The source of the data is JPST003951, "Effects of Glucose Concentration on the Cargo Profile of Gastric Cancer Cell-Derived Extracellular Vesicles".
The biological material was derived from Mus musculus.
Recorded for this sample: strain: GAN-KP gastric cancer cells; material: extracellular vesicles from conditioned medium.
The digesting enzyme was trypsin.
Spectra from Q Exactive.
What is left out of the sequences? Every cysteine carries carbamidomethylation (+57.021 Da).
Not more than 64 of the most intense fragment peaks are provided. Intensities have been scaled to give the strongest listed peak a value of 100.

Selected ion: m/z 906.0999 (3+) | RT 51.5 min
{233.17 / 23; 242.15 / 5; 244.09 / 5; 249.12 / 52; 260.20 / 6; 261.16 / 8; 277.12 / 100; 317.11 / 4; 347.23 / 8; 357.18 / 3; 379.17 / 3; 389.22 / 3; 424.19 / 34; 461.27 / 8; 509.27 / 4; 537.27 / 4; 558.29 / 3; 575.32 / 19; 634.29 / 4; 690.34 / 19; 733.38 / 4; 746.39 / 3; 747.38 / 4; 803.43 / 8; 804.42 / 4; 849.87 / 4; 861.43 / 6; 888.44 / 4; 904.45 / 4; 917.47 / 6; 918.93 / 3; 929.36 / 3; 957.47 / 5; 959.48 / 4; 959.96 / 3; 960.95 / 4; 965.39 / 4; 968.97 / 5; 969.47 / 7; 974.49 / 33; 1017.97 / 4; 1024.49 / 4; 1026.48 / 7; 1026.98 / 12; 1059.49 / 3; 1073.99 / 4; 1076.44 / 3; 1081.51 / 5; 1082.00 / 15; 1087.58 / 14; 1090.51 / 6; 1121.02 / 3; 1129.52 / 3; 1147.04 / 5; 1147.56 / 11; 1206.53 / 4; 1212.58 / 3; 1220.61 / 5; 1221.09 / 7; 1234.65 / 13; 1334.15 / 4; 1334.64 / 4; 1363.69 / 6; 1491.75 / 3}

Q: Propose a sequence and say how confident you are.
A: FEFIQDESGGDKEFLGNLDNNSLK
Confidence in the match: high
Other possibilities: -

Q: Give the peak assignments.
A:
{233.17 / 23 [internal-FI-CO]; 242.15 / 5 [internal-IQ]; 244.09 / 5 [internal-QD]; 249.12 / 52 [a2]; 260.20 / 6 [y2]; 261.16 / 8 [internal-FI]; 277.12 / 100 [b2]; 317.11 / 4 [internal-SGGD]; 347.23 / 8 [y3]; 357.18 / 3 [internal-IQD]; 379.17 / 3 [n/a]; 389.22 / 3 [internal-FIQ]; 424.19 / 34 [b3]; 461.27 / 8 [y4]; 509.27 / 4 [a4]; 537.27 / 4 [b4]; 558.29 / 3 [y5-NH3]; 575.32 / 19 [y5]; 634.29 / 4 [n/a]; 690.34 / 19 [y6]; 733.38 / 4 [n/a]; 746.39 / 3 [y13++]; 747.38 / 4 [n/a]; 803.43 / 8 [y7]; 804.42 / 4 [n/a]; 849.87 / 4 [n/a]; 861.43 / 6 [n/a]; 888.44 / 4 [n/a]; 904.45 / 4 [y17++]; 917.47 / 6 [y8]; 918.93 / 3 [n/a]; 929.36 / 3 [n/a]; 957.47 / 5 [y9-NH3]; 959.48 / 4 [n/a]; 959.96 / 3 [y18-H2O++]; 960.95 / 4 [n/a]; 965.39 / 4 [n/a]; 968.97 / 5 [y18++]; 969.47 / 7 [y18++ isotope]; 974.49 / 33 [y9]; 1017.97 / 4 [y19-NH3++]; 1024.49 / 4 [n/a]; 1026.48 / 7 [y19++]; 1026.98 / 12 [y19++ isotope]; 1059.49 / 3 [n/a]; 1073.99 / 4 [n/a]; 1076.44 / 3 [n/a]; 1081.51 / 5 [y20-H2O++]; 1082.00 / 15 [y20-NH3++]; 1087.58 / 14 [y10]; 1090.51 / 6 [y20++]; 1121.02 / 3 [n/a]; 1129.52 / 3 [n/a]; 1147.04 / 5 [y21++]; 1147.56 / 11 [y21++ isotope]; 1206.53 / 4 [n/a]; 1212.58 / 3 [n/a]; 1220.61 / 5 [n/a]; 1221.09 / 7 [n/a]; 1234.65 / 13 [y11]; 1334.15 / 4 [n/a]; 1334.64 / 4 [n/a]; 1363.69 / 6 [y12]; 1491.75 / 3 [n/a]}